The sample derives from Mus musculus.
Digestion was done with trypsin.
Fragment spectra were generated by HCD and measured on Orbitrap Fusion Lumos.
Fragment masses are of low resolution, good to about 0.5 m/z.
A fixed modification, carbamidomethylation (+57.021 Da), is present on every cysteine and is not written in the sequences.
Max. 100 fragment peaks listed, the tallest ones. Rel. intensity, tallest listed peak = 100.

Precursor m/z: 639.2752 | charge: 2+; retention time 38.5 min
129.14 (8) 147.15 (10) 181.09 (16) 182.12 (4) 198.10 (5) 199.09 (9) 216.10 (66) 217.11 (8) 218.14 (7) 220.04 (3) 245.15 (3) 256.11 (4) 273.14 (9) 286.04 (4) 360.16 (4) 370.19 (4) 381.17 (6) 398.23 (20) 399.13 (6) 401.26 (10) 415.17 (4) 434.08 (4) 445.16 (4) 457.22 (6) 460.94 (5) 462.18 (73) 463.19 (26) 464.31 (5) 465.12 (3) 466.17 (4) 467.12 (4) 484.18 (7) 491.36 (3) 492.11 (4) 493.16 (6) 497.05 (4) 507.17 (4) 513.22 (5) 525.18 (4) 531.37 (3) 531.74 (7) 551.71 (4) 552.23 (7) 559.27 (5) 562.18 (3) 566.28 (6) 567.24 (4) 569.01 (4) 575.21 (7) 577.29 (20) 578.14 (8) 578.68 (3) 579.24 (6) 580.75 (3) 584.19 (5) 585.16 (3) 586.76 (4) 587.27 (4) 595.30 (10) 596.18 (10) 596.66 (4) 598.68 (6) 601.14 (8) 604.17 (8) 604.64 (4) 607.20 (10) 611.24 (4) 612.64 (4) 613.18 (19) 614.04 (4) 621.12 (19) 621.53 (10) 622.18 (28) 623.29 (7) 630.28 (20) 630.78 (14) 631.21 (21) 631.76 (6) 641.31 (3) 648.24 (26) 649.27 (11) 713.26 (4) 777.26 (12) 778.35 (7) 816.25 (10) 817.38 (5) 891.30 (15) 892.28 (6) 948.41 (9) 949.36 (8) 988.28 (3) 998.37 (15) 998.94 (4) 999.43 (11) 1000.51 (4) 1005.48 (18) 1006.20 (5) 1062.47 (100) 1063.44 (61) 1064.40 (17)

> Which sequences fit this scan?
SQGGGNEADPM[Oxidation]AK [0.99]

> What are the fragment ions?
129.14 [y1-H2O], 147.15 [y1], 198.10 [b2-H2O], 199.09 [b2-NH3], 216.10 [b2], 218.14 [y2], 245.15 [a3], 256.11 [b3-NH3], 273.14 [b3], 370.19 [b5-NH3], 462.18 [y4], 463.19 [y4 M+1], 484.18 [b6-NH3], 559.27 [y5-H2O], 577.29 [y5], 578.14 [y5 M+1], 613.18 [b7-NH3], 614.04 [b7-NH3 M+1], 648.24 [y6], 649.27 [y6 M+1], 777.26 [y7], 778.35 [y7 M+1], 816.25 [b9], 817.38 [b9 M+1], 891.30 [y8], 892.28 [y8 M+1], 948.41 [y9], 1005.48 [y10], 1062.47 [y11], 1063.44 [y11 M+1]

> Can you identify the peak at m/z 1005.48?
m/z 1005.48 is assigned as y10, that is, the last 10 residues (GGNEADPMAK), charge 1+.

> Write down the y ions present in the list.
y1, y2, y4, y5, y6, y7, y8, y9, y10 and y11.

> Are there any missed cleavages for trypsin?
Count: 0.

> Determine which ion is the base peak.
Ion: y11. m/z: 1062.47. Corresponds to the last 11 residues (GGGNEADPMAK), charge 1+.